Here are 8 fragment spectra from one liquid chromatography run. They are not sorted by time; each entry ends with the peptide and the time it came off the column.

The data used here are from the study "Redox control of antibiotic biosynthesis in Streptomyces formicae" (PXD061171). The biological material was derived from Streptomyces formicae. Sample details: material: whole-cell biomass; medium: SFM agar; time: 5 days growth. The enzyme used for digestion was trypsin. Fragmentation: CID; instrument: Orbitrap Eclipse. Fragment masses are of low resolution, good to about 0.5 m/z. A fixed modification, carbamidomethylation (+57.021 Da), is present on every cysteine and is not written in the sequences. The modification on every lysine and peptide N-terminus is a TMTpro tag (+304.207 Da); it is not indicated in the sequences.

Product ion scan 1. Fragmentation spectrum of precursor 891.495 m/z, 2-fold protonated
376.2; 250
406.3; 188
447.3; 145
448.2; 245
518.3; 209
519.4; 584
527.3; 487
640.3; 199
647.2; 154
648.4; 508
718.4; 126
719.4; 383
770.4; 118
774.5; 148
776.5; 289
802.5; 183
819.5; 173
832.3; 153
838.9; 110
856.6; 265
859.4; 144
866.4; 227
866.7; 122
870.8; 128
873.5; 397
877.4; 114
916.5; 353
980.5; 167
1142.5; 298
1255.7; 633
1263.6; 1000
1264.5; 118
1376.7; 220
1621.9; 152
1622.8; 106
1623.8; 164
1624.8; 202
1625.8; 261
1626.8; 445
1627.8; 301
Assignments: 527.3: y5, 640.3: y6 +L, 866.4: y8 +PE, 980.5: y9 +N, 1263.6: y11 +PW, 1376.7: y12 +L, 406.3: b1 +T, 519.4: b2 +L, 802.5: b4 +PW, 916.5: b5 +N, 1142.5: b7 +PE, 1255.7: b8 +L, 376.2: y7-H2O 2+, 774.5: a4, 1264.5: y11 iso1
Possible sequences:
1. TLPWNPELPPSAR (99%)
RT (min): 78.5

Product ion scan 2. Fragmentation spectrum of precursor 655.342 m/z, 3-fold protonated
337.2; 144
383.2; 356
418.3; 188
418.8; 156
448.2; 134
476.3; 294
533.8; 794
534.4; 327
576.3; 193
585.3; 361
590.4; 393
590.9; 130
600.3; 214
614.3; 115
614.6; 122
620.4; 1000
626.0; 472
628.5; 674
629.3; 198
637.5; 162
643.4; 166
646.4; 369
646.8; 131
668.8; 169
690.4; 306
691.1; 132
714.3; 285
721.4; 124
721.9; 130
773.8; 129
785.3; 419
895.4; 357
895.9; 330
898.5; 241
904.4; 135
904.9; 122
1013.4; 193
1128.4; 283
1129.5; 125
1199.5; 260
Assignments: 448.2: y4, 585.3: y5 +H, 714.3: y6 +E, 785.3: y7 +A, 898.5: y8 +L, 1013.4: y9 +D, 1128.4: y10 +D, 1199.5: y11 +A, 668.8: y12 2+ +H, 773.8: y14 2+ +PL, 418.3: b1 +L, 628.5: b3 +PL, 383.2: b4 2+ +H, 418.8: b5 2+ +A, 476.3: b6 2+ +D, 533.8: b7 2+ +D, 590.4: b8 2+ +L, 626.0: b9 2+ +A, 690.4: b10 2+ +E, 895.4: b14 2+, 600.3: y11 2+ or a3, 629.3: b3 iso1, 1129.5: y10 iso1
Possible sequences:
1. LPLHADDLAEHSADR (99%)
RT (min): 59.1

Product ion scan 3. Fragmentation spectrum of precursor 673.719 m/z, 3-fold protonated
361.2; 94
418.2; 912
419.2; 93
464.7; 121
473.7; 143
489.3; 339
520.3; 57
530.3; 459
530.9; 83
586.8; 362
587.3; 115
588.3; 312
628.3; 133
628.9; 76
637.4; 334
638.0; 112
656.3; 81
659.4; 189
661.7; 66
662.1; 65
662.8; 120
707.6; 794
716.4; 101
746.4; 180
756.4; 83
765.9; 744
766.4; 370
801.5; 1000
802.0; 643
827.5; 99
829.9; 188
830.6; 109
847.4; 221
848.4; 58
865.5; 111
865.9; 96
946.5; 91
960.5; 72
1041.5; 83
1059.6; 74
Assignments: 361.2: y3 +ADR, 418.2: y4 +G, 489.3: y5 +A, 588.3: y6 +V, 659.4: y7 +A, 746.4: y8 +S, 847.4: y9 +T, 960.5: y10 +L, 946.5: b6, 1059.6: b7 +L, 530.3: b7 2+, 586.8: b8 2+ +L, 637.4: b9 2+ +T, 716.4: b11 2+ +SA, 765.9: b12 2+ +V, 829.9: b14 2+ +AG, 865.5: b15 2+ +A, 756.4: b4-H2O, 707.6: b11-H2O 2+, 628.3: b9-H2O 2+ or b3-H2O, 801.5: y16 2+ or b13 2+, 419.2: y4 iso1, 848.4: y9 iso1
Possible sequences:
1. ILDQTALLTSAVAGADR (99%)
RT (min): 94.6

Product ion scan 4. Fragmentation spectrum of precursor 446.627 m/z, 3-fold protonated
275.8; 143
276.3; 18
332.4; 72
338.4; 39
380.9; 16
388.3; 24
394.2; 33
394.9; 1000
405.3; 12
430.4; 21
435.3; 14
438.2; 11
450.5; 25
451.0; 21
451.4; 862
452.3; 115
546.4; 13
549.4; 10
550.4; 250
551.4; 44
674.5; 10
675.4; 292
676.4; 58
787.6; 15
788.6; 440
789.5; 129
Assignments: 451.4: y1 +K, 550.4: y2 +V, 275.8: y2 2+, 332.4: y3 2+ +L, 546.4: b3 +IGA, 675.4: b4 +E, 338.4: b4 2+, 788.6: b5 +L, 394.9: b5 2+, 452.3: y1 iso1, 551.4: y2 iso1, 676.4: b4 iso1, 789.5: b5 iso1
Possible sequences:
1. IGAELVK (90%)
2. DLAALVK (5%)
Another sequence also explains some of the peaks.
RT (min): 70.3

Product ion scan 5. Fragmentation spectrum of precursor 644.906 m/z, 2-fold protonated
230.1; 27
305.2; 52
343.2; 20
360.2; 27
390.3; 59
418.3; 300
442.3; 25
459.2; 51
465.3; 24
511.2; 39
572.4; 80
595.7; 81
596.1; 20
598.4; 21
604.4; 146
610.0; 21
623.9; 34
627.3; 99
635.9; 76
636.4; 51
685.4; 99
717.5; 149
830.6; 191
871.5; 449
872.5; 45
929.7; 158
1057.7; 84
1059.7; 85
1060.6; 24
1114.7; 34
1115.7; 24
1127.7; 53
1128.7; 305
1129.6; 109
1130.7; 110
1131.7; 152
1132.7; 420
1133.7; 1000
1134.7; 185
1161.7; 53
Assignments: 360.2: y3 +QGR, 459.2: y4 +V, 230.1: y4 2+, 572.4: y5 +I, 685.4: y6 +I, 871.5: y7 +W, 418.3: b1 +L, 604.4: b2 +W, 717.5: b3 +I, 830.6: b4 +I, 929.7: b5 +V, 1057.7: b6 +Q, 1114.7: b7 +G, 442.3: y4-NH3, 390.3: a1, 635.9: p-H2O 2+, 872.5: y7 iso1, 1115.7: b7 iso1
Possible sequences:
1. LWIIVQGR (99%)
RT (min): 92.7

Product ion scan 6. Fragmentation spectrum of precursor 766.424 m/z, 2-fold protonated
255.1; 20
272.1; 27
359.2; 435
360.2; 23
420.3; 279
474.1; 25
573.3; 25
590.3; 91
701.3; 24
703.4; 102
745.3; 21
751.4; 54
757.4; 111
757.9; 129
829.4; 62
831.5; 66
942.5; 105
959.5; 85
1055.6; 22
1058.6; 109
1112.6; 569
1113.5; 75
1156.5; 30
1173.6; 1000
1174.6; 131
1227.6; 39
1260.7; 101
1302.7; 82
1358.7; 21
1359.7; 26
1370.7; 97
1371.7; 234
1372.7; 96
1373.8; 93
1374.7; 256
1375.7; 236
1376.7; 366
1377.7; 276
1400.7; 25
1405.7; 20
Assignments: 272.1: y2 +PR, 359.2: y3 +S, 474.1: y4 +D, 573.3: y5 +V, 701.3: y6 +Q, 829.4: y7 +Q, 942.5: y8 +L, 1055.6: y9 +L, 1112.6: y10 +G, 420.3: b1 +D, 590.3: b3 +GL, 703.4: b4 +L, 831.5: b5 +Q, 959.5: b6 +Q, 1058.6: b7 +V, 1173.6: b8 +D, 1260.7: b9 +S, 255.1: y2-NH3, 1156.5: b8-NH3, 757.4: p-H2O 2+, 360.2: y3 iso1, 1113.5: y10 iso1, 1174.6: b8 iso1
Possible sequences:
1. DGLLQQVDSPR (99%)
RT (min): 63.7

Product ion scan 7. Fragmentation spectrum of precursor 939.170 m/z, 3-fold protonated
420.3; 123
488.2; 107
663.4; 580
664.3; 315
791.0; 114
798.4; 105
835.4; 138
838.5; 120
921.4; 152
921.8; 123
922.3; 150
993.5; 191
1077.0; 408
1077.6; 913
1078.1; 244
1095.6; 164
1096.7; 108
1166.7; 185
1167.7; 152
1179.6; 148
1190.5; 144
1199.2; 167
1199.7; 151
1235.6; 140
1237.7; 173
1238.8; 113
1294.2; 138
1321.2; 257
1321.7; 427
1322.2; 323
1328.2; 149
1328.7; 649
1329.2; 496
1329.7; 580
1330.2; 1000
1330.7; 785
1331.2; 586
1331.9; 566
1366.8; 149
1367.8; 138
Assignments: 663.4: y5, 1095.6: y6 +K, 1166.7: y7 +A, 1237.7: y8 +A, 1366.8: y9 +E, 791.0: y11 2+ +TL, 420.3: b1 +D, 835.4: b5, 993.5: b7 +SA, 1235.6: b9 +LE, 1077.0: b15 2+, 1321.7: b19 2+, 664.3: y5 iso1, 1096.7: y6 iso1, 1167.7: y7 iso1, 1238.8: y8 iso1, 1367.8: y9 iso1
Possible sequences:
1. DQSAESALETLEAAKPYLDR (99%)
RT (min): 88.9

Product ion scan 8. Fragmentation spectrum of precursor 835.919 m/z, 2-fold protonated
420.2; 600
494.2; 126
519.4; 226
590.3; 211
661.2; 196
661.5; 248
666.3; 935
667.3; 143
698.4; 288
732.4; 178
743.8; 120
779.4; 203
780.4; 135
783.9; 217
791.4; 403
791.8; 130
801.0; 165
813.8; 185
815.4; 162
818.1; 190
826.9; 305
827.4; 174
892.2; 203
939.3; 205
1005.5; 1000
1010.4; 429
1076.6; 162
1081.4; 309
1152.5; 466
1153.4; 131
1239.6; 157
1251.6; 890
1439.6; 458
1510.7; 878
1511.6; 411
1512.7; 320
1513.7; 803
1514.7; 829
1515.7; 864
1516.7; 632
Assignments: 666.3: y6, 939.3: y9 +TGD, 1010.4: y10 +A, 1081.4: y11 +A, 1152.5: y12 +A, 1251.6: y13 +V, 420.2: b1 +D, 519.4: b2 +V, 590.3: b3 +A, 661.5: b4 +A, 732.4: b5 +A, 1005.5: b8 +TGD, 1076.6: b9 +A, 1239.6: b10 +Y, 1439.6: b12 +AE, 815.4: b6-H2O, 826.9: p-H2O 2+, 667.3: y6 iso1, 1153.4: y12 iso1
Possible sequences:
1. DVAAATGDAYAEGR (99%)
RT (min): 48.8